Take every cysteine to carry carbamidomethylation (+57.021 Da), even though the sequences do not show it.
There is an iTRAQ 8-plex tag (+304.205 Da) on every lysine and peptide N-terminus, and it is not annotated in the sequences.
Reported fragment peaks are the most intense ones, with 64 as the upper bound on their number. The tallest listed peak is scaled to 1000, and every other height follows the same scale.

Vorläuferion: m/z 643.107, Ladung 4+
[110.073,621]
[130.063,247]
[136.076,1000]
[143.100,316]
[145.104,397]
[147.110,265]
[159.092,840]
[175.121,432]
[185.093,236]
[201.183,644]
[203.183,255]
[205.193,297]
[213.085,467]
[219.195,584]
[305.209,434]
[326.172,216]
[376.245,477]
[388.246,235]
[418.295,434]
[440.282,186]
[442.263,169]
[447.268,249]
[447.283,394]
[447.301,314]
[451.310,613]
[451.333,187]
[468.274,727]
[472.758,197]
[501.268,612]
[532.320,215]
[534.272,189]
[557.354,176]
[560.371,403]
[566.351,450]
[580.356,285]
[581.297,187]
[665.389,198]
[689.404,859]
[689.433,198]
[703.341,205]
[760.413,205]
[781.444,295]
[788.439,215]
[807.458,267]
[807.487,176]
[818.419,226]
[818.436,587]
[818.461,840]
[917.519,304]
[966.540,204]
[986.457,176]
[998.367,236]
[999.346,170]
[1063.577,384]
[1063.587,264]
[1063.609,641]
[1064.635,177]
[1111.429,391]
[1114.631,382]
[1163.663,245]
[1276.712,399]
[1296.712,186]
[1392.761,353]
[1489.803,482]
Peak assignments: 175.121: y1, 966.540: y5, 1063.609: y6, 1392.761: y9, 1489.803: y10, 376.245: b1, 447.283: b2, 560.371: b3, 689.404: b4, 818.461: b5, 917.519: b6, 818.436: y11-NH3²⁺, 136.076: Imm-Y, 305.209: intact tag
Sequences that fit:
1) AALEEVYPDLTPEETKR | good, 90%
PTMs: only the fixed ones | Molecular formula: C100[13C]14H185N27[15N]2O37 | Monoisotopic mass: 2568.3897 Da | Species: Felis catus | Observed mass: 2568.399 Da | Order taken from the database: D9-T11, E13-K16

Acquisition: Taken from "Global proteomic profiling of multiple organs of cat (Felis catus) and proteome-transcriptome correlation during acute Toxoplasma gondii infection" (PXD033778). The sample comes from Felis catus. Recorded for this sample: time: 7 days post-infection. The protease used was trypsin. Measured on TripleTOF 5600.